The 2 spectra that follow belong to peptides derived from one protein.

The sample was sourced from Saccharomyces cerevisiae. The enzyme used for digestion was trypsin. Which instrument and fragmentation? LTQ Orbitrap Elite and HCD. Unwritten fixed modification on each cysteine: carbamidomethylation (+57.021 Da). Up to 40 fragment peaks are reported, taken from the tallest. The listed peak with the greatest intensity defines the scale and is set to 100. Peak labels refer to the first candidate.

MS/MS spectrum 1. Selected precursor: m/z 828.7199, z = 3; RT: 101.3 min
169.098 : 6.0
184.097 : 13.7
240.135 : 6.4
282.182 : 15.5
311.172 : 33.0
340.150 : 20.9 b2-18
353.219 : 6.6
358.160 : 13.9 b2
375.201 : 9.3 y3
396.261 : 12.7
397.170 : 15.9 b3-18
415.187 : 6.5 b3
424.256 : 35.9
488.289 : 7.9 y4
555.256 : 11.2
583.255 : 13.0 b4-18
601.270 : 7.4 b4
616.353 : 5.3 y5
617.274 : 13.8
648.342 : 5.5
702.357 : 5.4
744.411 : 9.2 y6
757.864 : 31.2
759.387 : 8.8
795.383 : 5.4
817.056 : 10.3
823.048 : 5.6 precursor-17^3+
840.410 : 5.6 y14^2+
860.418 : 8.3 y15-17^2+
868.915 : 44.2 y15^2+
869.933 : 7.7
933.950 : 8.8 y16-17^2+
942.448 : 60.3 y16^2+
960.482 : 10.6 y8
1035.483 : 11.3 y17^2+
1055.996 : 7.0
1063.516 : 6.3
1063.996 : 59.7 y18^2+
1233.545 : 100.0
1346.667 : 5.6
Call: EK(succ)GWFGYNKGEQSEQQIAER (confident, 99%)

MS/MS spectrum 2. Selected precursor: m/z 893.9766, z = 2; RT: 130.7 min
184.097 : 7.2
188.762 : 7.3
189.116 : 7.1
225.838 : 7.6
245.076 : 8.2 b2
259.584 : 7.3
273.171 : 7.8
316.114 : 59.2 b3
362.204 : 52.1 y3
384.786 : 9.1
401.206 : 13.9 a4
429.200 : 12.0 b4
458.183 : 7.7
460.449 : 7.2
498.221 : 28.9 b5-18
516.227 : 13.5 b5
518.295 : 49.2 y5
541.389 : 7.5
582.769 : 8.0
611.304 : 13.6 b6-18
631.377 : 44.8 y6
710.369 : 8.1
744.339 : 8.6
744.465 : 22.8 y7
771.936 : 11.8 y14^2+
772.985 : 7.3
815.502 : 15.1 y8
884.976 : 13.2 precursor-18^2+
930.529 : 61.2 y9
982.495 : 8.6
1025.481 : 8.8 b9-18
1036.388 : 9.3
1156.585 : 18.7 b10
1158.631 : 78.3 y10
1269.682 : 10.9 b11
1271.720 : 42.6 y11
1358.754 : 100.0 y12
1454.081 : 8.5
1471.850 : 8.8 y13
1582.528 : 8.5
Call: EDALSLK(succ)DALLGVSQK (confident, 99%)

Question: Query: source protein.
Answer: Mitochondrial outer membrane protein OM45 (OM45, P16547).

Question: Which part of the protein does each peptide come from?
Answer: EDALSLKDALLGVSQK (65-80), EKGWFGYNKGEQSEQQIAER (261-280).

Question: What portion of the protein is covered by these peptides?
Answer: 9%, that is 36 of 393 residues.